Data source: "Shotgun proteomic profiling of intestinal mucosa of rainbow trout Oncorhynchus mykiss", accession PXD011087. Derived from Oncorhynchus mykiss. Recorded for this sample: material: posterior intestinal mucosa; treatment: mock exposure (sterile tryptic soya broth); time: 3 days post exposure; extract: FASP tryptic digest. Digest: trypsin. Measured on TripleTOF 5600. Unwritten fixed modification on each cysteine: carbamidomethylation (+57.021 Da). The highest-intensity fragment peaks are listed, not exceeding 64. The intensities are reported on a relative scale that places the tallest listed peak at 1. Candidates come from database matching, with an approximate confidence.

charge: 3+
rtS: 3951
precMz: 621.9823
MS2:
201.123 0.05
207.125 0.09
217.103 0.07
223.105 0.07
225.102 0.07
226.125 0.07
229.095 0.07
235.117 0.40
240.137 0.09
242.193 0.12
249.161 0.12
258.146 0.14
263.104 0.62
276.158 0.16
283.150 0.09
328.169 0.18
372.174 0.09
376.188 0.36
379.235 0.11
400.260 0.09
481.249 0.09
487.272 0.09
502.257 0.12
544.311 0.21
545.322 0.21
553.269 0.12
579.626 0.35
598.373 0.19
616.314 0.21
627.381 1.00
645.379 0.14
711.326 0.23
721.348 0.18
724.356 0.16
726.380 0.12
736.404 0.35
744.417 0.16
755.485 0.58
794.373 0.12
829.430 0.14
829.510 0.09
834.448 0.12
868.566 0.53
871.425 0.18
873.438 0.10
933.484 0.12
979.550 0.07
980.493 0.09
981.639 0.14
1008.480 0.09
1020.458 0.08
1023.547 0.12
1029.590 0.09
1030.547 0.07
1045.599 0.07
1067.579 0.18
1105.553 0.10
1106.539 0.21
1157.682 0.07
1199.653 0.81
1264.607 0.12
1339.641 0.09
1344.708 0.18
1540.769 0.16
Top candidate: GAPVVTSFPHFYLGDEK
Estimated confidence: strong, 90%
Competing matches: none in contention
PTMs: none
Elemental formula: C88H126N20O25
Error: +2.6 ppm
Explained intensity: 11%
Bond coverage: 6 of 16
Protein's organism: Oncorhynchus mykiss
Observed mass: 1862.925 Da
Order not fixed by the main ion series: G1-T6, S7-F8, Y12-D15, E16-K17
Annotation:
616.314 parent-NH3³⁺
871.425 y7
276.158 y2
724.356 y6
258.146 y2-H2O
553.269 y9²⁺
1105.553 y9
1008.480 y8
1339.641 y11